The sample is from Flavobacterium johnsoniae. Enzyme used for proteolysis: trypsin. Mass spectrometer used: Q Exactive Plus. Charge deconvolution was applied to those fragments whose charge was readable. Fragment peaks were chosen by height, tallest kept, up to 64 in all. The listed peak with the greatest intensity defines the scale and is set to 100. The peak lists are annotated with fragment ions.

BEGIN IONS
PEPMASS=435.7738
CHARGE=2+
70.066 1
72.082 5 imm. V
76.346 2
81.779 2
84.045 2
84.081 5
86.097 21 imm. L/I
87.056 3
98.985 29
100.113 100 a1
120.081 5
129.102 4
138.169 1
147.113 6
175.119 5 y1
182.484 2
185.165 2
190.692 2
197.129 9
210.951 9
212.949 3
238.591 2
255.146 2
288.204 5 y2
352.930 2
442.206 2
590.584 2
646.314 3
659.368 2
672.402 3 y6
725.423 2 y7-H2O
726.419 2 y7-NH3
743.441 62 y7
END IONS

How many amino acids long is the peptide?
Its length is 8 residues.

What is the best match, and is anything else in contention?
(+28.03)-VAGVDIIR
Est. probability: 90%
Runners-up: none

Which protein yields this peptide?
Probable alpha-L-glutamate ligase (BKM63_13875, A0A1J7BSM1), residues 407 to 414; it is shared, with other genes numbering 1.